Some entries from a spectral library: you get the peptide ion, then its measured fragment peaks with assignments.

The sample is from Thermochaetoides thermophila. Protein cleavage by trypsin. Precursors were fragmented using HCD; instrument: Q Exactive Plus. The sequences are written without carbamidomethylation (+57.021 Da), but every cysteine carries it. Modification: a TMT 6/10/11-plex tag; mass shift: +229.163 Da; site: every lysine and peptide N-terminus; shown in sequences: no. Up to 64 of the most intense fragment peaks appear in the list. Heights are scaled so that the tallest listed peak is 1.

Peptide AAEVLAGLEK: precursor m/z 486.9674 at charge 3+
<pre>
859.544=0.01 = y6
841.496=0.35 = b7
840.495=0.01
784.476=0.14 = b6
769.500=0.03
746.460=0.22 = y5
745.455=0.01
729.397=0.03
713.438=0.42 = b5
711.933=0.03
695.428=0.02 = b5-H2O
689.402=0.01
685.444=0.03 = a5
675.422=0.43 = y4
674.420=0.02
656.417=0.12
618.401=0.13 = y3
600.354=1.00 = b4
599.352=0.04
588.355=0.08
582.343=0.02 = b4-H2O
572.359=0.09 = a4
546.380=0.02
527.374=0.02
505.317=0.74 = y2
504.314=0.03
501.286=0.51 = b3
500.285=0.02
491.301=0.04
477.603=0.01
473.291=0.04 = a3
456.337=0.02
392.741=0.02
376.275=0.45 = y1
375.271=0.02
372.243=0.05 = b2
357.223=0.06
343.253=0.01
309.704=0.02 = y3^2
301.206=0.03 = b1
300.681=0.02
294.680=0.03
273.211=0.01 = a1
244.157=0.04 = y2-H2O^2
243.133=0.02 = int(LE)
242.149=0.03 = int(LAG)
230.170=0.11 = cleaved tag
215.138=0.03 = int(LE-CO)
185.128=0.02 = int(LA)
173.469=0.03
171.112=0.04 = int(GL)
157.133=0.01 = int(LA-CO)
143.118=0.12 = int(GL-CO)
110.071=0.01
102.055=0.01 = imm. E
</pre>
Probability: 99%